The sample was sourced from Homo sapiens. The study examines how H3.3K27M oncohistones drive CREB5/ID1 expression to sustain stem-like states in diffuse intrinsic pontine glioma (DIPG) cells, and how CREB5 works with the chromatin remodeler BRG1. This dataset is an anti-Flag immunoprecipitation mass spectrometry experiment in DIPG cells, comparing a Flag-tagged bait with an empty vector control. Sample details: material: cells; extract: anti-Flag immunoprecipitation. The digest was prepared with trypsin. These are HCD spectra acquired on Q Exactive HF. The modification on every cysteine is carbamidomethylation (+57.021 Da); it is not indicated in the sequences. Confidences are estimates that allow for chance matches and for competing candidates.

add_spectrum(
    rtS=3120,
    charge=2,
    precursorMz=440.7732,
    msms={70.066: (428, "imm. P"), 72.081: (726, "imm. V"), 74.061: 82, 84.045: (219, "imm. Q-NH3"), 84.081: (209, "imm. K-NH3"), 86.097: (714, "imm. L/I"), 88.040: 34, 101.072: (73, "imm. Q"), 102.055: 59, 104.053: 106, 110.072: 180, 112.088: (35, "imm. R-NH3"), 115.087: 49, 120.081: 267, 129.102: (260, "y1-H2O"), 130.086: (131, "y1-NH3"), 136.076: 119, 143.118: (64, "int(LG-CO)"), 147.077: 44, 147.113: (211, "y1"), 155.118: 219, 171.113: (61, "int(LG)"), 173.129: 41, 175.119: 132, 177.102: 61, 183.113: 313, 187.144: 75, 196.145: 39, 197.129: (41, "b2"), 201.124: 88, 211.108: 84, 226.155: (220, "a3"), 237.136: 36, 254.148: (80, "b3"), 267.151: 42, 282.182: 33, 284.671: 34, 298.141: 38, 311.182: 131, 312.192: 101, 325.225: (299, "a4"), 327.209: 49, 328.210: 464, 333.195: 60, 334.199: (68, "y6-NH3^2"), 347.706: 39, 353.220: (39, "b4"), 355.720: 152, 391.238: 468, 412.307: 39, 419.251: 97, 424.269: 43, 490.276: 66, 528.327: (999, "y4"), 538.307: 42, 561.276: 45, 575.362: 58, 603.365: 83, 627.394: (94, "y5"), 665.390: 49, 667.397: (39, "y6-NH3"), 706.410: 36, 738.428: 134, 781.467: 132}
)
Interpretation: T(-h2o)LGVQRPK
Certainty: 85%
Also possible: another sequence or form - 15%
PTMs: dehydration on T1
Monoisotopic mass: 879.5290 Da
Cleavages seen: 4 of 7
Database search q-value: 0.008
Protein: Myb-binding protein 1A (MYBBP1A, Q9BQG0)
Organism: Homo sapiens
Order taken from the database: T1-L2, Q5-P7